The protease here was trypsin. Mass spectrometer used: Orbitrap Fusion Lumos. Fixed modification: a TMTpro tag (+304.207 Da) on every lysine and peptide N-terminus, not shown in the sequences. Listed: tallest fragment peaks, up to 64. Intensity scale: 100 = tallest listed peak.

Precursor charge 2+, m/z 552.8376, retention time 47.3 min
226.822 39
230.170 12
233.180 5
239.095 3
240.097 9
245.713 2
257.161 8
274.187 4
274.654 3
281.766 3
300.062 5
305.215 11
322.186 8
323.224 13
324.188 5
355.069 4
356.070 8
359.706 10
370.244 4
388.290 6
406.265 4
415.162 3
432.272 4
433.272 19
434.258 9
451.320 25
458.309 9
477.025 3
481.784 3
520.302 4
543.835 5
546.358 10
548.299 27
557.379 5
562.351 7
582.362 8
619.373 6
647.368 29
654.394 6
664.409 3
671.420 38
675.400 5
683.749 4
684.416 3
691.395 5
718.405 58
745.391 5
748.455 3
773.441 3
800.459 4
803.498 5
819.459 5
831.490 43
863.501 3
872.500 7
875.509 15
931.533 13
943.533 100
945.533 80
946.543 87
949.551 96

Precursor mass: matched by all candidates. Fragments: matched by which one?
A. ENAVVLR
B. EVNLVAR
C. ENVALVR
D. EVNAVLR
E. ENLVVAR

ENVALVR, option C. For the b and y ions, the match counts are 5 for A, 4 for B, 9 for C, 5 for D and 4 for E.

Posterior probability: 0.95
Ion assignments: 274.187 -> y2, 458.309 -> y4, 557.379 -> y5, 671.420 -> y6, 434.258 -> b1, 548.299 -> b2, 647.368 -> b3, 718.405 -> b4, 831.490 -> b5, 257.161 -> y2-NH3, 370.244 -> y3-NH3, 654.394 -> y6-NH3, 406.265 -> a1, 520.302 -> a2, 619.373 -> a3, 803.498 -> a5, 543.835 -> p-H2O^2+, 305.215 -> intact tag